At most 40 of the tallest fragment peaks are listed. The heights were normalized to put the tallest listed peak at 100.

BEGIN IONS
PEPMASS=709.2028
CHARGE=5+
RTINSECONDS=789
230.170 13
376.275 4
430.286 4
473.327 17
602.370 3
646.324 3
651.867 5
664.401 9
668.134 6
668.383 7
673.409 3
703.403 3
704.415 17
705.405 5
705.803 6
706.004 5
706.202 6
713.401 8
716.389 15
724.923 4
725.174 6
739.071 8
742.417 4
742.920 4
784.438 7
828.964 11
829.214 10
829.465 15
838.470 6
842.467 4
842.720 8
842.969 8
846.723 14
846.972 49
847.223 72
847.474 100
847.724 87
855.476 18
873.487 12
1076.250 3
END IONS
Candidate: (tmt)-SAEEAK(tmt)VEEPK(tmt)AEEPK(tmt)PAEEAK(tmt)
Confidence: 0.90
Modifications: a TMT 6/10/11-plex tag on the N-terminus, a TMT 6/10/11-plex tag on K6, a TMT 6/10/11-plex tag on K11, a TMT 6/10/11-plex tag on K16 and a TMT 6/10/11-plex tag on K22
Calculated mass: 3540.9901 Da
Cleavages seen: 7 of 21
Protein: AMP-activated protein kinase glycogen-binding domain-containing protein (CTHT_0046280, G0S9L1)
Location: 552-573
Organism: Chaetomium thermophilum
Peak labels: y1+ = 376.275, y6+ = 873.487, y8++ = 664.401, y11++ = 828.964, y13+++ = 704.415, b4+ = 646.324, b8++ = 651.867, b9++ = 716.389, b14+++ = 739.071, y2-NH3+ = 430.286, y6-H2O+ = 855.476, y10-H2O++ = 784.438, precursor-NH3^5 = 705.803, int. EEPK(tmt) = 713.401, cleaved tag = 230.170, precursor-NH3^5 isotope = 706.004, precursor-NH3^5 2nd isotope = 706.202, y11++ isotope = 829.465

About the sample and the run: Sample species: Thermochaetoides thermophila. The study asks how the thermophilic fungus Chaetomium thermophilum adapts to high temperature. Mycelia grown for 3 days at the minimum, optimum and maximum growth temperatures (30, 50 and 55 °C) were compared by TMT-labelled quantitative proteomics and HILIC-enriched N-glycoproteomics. Experimental condition: strain: CGMCC 3.17990; material: mycelium; medium: CCM medium; time: 3 days growth; temperature: 30, 50 and 55 °C mixed in one TMT set; fraction: 3. Digestion of the proteins employed trypsin. Fragmentation: HCD; instrument: Q Exactive Plus.